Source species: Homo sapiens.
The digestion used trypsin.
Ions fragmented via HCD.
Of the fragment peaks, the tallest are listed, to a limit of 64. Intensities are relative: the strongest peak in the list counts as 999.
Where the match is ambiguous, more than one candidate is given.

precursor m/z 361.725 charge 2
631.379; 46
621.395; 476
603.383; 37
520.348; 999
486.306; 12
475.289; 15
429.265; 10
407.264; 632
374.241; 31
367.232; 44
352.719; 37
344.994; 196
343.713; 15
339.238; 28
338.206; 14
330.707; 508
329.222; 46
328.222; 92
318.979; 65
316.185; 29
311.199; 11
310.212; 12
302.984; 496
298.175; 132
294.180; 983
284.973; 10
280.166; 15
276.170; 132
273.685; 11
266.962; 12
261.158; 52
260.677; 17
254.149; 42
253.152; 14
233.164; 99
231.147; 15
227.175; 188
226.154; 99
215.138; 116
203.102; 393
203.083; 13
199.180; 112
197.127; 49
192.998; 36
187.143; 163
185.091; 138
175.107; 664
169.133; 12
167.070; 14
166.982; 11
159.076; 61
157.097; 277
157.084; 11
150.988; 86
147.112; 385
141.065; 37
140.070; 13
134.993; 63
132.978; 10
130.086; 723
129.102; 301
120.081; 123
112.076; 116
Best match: TTILFK
ID confidence: confident
Formula: C35H59N7O9 | Calculated mass: 721.4374 Da | Intensity explained: 75% | Backbone bonds with an ion: 5 of 5 | Protein's organism: Homo sapiens | Measured neutral mass: 721.435 Da | Residues whose order the peaks leave open: none
Fragment matches:
147.112 → y_1
294.180 → y_2
407.264 → y_3
520.348 → y_4
260.677 → y_4(2+)
621.395 → y_5
311.199 → y_5(2+)
203.102 → b_2
316.185 → b_3
429.265 → b_4
129.102 → y_1-H2O
130.086 → y_1-NH3
276.170 → y_2-H2O
603.383 → y_5-H2O
185.091 → b_2-H2O
298.175 → b_3-H2O
175.107 → a_2
352.719 → p-H2O(2+)
187.143 → internal TI-CO
197.127 → internal TI-H2O
199.180 → internal IL-CO
215.138 → internal TI
227.175 → internal IL
233.164 → internal LF-CO
261.158 → internal LF
310.212 → internal TIL-H2O
328.222 → internal TIL
374.241 → internal ILF
475.289 → internal TILF
120.081 → F immonium